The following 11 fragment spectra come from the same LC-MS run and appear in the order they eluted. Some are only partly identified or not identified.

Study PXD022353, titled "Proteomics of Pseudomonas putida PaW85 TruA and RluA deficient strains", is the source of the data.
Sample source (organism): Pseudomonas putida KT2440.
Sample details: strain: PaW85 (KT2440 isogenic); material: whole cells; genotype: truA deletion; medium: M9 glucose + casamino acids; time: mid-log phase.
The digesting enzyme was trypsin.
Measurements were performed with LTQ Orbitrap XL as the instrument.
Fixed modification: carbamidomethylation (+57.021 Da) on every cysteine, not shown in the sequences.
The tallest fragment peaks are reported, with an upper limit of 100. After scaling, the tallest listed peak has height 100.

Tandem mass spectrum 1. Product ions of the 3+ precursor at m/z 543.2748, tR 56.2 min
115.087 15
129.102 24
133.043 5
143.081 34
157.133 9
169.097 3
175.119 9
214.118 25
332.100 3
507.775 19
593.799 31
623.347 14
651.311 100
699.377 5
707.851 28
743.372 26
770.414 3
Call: AAALN[Deamidated]GDIAQNQRER
Confidence in the match: strong, 90%
Modified residues: deamidation on N5
Monoisotopic mass: 1626.8074 Da
Precursor error: -3.0 ppm
Share of listed intensity explained: 81%
Observed mass: 1626.803 Da
Order not fixed by the main ion series: G6-D7, I8-E14
Assigned peaks: a2 = 115.087; b2 = 143.081; y1 = 175.119; b3 = 214.118; y8²⁺ = 507.775; y10²⁺ = 593.799; y11²⁺ = 651.311; y12²⁺ = 707.851; y13²⁺ = 743.372

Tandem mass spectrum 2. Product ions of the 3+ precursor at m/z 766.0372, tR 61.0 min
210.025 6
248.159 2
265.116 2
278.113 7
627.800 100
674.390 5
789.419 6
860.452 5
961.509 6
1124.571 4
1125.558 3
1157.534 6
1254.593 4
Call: YTNKQGNTTYYTADGNSLRK at M+1
Confidence in the match: strong, 85%
Modified residues: none
Monoisotopic mass: 2294.0927 Da
Share of listed intensity explained: 18%
Observed mass: 2295.090 Da (M+1 peak)
Order not fixed by the main ion series: Y1-T2, N3-Y10, G15-K20
Assigned peaks: b2 = 265.116; y6 = 674.390; y7 = 789.419; y8 = 860.452; y9 = 961.509; y10 = 1124.571

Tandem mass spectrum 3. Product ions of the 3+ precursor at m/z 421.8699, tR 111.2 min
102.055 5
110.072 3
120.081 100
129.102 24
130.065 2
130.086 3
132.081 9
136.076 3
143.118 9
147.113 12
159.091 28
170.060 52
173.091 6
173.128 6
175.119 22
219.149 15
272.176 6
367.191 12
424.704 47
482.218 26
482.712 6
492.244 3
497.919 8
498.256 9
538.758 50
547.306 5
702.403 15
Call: WIDDRSWER at M+1
Confidence in the match: very strong, 99%
Modified residues: none
Monoisotopic mass: 1261.5840 Da
Share of listed intensity explained: 40%
Observed mass: 1262.588 Da (M+1 peak)
Order not fixed by the main ion series: R5-E8
Assigned peaks: E immonium = 102.055; W immonium = 159.091; y1 = 175.119; a2 = 272.176; y5²⁺ = 367.191; y6²⁺ = 424.704; y7²⁺ = 482.218; y8²⁺ = 538.758

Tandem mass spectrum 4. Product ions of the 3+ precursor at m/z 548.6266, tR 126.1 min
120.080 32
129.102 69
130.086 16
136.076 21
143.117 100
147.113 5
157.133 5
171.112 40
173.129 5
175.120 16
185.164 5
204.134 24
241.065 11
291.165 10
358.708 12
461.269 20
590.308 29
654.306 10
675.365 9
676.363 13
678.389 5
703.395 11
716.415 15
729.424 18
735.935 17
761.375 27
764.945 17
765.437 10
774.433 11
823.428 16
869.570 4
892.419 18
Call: QGEKIDPTALEGLSGK at M+1
Confidence in the match: strong, 90%
Modified residues: none
Monoisotopic mass: 1641.8574 Da
Share of listed intensity explained: 33%
Observed mass: 1642.858 Da (M+1 peak)
Order not fixed by the main ion series: Q1-T8, G12-L13
Assigned peaks: y1-H2O = 129.102; y1-NH3 = 130.086; y1 = 147.113; y2 = 204.134; y3 = 291.165; y5 = 461.269; y6 = 590.308; b6-NH3 = 654.306; y7 = 703.395; y8 = 774.433

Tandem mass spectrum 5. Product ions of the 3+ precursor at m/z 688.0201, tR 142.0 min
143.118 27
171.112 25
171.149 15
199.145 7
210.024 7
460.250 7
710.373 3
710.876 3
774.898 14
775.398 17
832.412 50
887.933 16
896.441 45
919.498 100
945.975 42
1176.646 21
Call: AVVQDEAWREQQLYLGR at M+1
Confidence in the match: strong, 90%
Modified residues: none
Monoisotopic mass: 2060.0439 Da
Share of listed intensity explained: 66%
Observed mass: 2061.038 Da (M+1 peak)
Order not fixed by the main ion series: A1-V2, A7-R17
Assigned peaks: a2 = 143.118; b2 = 171.112; int(VV-CO) = 171.149; int(VV) = 199.145; y11²⁺ = 710.373; y11²⁺ 13C = 710.876; y12²⁺ = 774.898; y12²⁺ 13C = 775.398; y13²⁺ = 832.412; y14-NH3²⁺ = 887.933; y14²⁺ = 896.441; y15²⁺ = 945.975

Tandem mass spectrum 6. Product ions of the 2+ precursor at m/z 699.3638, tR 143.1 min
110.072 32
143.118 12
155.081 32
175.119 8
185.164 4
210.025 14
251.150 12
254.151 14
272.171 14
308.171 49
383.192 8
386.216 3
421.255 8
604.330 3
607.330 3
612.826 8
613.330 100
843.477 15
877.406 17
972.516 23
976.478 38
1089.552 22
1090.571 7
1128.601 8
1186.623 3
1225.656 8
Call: LGHLVDDDMLLR at M+1
Confidence in the match: moderate, 80%
Observed mass: 1396.713 Da (M+1 peak)
Assigned peaks: H immonium = 110.072; a2 = 143.118; y1 = 175.119; b3 = 308.171; b4 = 421.255; y7 = 877.406; y8 = 976.478; y9 = 1089.552

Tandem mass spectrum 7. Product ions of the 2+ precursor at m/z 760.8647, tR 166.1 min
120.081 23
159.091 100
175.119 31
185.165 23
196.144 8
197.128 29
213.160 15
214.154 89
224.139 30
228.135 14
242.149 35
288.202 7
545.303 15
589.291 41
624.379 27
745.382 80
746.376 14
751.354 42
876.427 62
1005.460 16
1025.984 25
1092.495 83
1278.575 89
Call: QLWSEMGVGDEIR at M+1
Confidence in the match: very strong, 99%
Modified residues: none
Monoisotopic mass: 1518.7137 Da
Share of listed intensity explained: 78%
Observed mass: 1519.715 Da (M+1 peak)
Order not fixed by the main ion series: Q1-L2, G7-V8, G9-E11
Assigned peaks: W immonium = 159.091; y1 = 175.119; a2 = 214.154; b2-H2O = 224.139; b2 = 242.149; y2 = 288.202; y5 = 589.291; y7 = 745.382; p-H2O²⁺ = 751.354; y8 = 876.427; y9 = 1005.460; y10 = 1092.495; y11 = 1278.575

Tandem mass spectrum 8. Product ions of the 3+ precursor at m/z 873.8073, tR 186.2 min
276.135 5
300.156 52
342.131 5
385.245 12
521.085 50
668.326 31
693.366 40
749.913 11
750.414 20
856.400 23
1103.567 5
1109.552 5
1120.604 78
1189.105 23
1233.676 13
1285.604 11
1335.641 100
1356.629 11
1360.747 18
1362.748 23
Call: KIATYMLANLHELPFQTSASIAAK at M+1
Confidence in the match: weak, 60%
Observed mass: 2618.400 Da (M+1 peak)
Assigned peaks: y4-NH3 = 385.245; b12²⁺ = 693.366; b13²⁺ = 749.913; b13²⁺ 13C = 750.414; y11-NH3 = 1103.567; y11 = 1120.604; y22²⁺ = 1189.105; y12 = 1233.676; y13 = 1362.748

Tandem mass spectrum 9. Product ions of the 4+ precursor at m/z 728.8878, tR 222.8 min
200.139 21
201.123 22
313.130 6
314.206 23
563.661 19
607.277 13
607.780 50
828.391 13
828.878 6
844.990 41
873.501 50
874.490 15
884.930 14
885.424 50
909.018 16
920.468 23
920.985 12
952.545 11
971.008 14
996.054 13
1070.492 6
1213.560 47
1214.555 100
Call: GSWFLTTGASSAGPGIELLLGRDHLVEK at M+1
Confidence in the match: weak, 60%
Observed mass: 2911.522 Da (M+1 peak)
Assigned peaks: b3-H2O = 313.130; y15³⁺ = 563.661; y15²⁺ = 844.990; y16²⁺ = 873.501; y17²⁺ = 909.018; y18²⁺ = 952.545; y19²⁺ = 996.054

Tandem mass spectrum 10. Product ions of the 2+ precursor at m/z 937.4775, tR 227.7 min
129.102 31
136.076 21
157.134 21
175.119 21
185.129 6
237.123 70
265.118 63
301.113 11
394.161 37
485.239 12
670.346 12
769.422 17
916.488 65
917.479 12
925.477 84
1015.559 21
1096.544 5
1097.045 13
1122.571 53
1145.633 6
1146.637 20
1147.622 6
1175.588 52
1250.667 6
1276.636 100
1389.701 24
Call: AIGDQLTCVFVDN[Ammonia-loss]GLLR
Confidence in the match: moderate, 70%
Observed mass: 1872.940 Da
Assigned peaks: a2 = 157.134; y1 = 175.119; b2 = 185.129; int(GDQ) = 301.113; b5 = 485.239; y6 = 670.346; y7 = 769.422; y8 = 916.488; y9 = 1015.559; y10 = 1175.588; y11 = 1276.636

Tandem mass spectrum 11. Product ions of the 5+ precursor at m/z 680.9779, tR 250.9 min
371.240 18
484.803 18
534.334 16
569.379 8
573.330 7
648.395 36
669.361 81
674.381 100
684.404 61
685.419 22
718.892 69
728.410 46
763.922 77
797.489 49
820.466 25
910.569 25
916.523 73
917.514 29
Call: RPVGDKLSVNGVDVMPEVHKVLNQITELVGR at M+2
Confidence in the match: weak, 60%
Observed mass: 3399.853 Da (M+2 peak)
Assigned peaks: y5 = 573.330; b13²⁺ = 669.361; y6 = 674.381; y12²⁺ = 685.419; b14²⁺ = 718.892; y16²⁺ = 916.523